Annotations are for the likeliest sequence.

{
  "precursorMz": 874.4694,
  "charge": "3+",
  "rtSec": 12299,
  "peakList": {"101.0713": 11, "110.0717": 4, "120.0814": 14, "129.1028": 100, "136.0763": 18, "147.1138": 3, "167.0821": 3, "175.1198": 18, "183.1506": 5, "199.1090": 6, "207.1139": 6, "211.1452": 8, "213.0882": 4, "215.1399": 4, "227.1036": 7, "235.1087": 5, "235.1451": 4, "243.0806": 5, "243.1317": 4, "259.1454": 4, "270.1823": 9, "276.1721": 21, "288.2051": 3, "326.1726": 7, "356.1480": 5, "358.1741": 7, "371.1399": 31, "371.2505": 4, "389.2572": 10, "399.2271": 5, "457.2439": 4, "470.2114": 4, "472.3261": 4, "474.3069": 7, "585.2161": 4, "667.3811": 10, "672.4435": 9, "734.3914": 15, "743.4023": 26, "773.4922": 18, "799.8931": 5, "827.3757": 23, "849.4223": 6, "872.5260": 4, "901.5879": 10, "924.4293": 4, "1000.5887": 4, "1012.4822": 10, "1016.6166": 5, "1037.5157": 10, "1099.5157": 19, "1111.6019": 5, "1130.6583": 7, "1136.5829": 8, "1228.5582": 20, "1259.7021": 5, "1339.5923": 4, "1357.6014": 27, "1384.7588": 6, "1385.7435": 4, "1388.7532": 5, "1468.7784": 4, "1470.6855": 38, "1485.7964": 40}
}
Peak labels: 175.1198 = y(1); 288.2051 = y(2); 472.3261 = y(4); 672.4435 = y(6); 773.4922 = y(7); 901.5879 = y(8); 1016.6166 = y(9); 1130.6583 = y(10); 1259.7021 = y(11); 1388.7532 = y(12); 1485.7964 = y(13); 743.4023 = y(13)²⁺; 243.0806 = b(2); 371.1399 = b(3); 470.2114 = b(4); 827.3757 = b(8); 924.4293 = b(9); 1037.5157 = b(10); 1136.5829 = b(11); 1468.7784 = y(13)-NH3; 734.3914 = y(13)-H2O²⁺; 326.1726 = internal DPL; 356.1480 = internal PEE; 358.1741 = internal NDK; 585.2161 = internal PEEND; 101.0713 = imm Q
Call: [Gln->pyro-Glu]-QMQVGGKDPLVPEENDKTTVIALR (high)
Mods: cyclisation to pyroglutamate on the N-terminus | Elemental formula: C113H189N31O38S | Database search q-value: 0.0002 | Residues the ladder does not order: Q1-M2, G5-D8, T19-V20, I21-A22

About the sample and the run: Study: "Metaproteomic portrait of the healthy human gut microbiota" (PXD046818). Sample conditions: organism: human gut metagenome; material: feces; clinical group: healthy. The digestion used trypsin. The fragmentation method was HCD, and the measurements were made on orbitrap.